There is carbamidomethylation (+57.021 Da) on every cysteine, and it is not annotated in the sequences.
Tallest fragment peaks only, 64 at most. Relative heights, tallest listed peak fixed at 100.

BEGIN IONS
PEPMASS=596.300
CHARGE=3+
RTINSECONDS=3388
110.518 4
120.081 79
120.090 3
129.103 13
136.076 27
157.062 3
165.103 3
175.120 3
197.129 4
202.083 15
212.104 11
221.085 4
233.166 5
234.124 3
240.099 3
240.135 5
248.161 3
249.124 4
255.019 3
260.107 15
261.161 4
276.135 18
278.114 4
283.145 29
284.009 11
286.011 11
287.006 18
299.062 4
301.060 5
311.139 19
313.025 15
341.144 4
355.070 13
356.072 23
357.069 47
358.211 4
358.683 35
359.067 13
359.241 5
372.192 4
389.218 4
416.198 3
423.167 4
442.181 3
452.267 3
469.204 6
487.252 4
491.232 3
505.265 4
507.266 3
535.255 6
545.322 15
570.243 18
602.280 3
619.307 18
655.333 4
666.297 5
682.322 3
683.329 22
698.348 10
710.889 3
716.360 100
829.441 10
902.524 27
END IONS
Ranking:
* FYMQIFQLPNEQTK	confident, 99%
Mods: none; Calculated mass: 1785.8760 Da; Explained intensity: 61%; Backbone bonds with an ion: 9 of 13; Protein match: 1-phosphatidylinositol 3-phosphate 5-kinase (PIKFYVE, Q9Y2I7); Organism: Homo sapiens; Measured neutral mass: 1785.878 Da
Annotation: 716.360 is y(6), 120.081 is immonium F, 358.683 is y(6)^2+, 283.145 is a(2), 136.076 is immonium Y, 683.329 is b(5), 311.139 is b(2), 276.135 is internal-FQ, 570.243 is b(4), 619.307 is y(5), 260.107 is internal-MQ, 129.103 is y(1)-H2O, 212.104 is internal-PN, 698.348 is y(6)-H2O, 829.441 is y(7), 469.204 is internal-PNEQ, 233.166 is internal-IF-CO, 666.297 is b(5)-NH3, 389.218 is internal-QIF, 358.211 is y(3)-H2O, 505.265 is y(4), 487.252 is y(4)-H2O, 341.144 is internal-PNE, 655.333 is a(5), 261.161 is internal-IF, 602.280 is y(5)-NH3, 248.161 is y(2), 442.181 is b(3)

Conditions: Sample species: Homo sapiens. enzyme=trypsin. Fragmentation by HCD.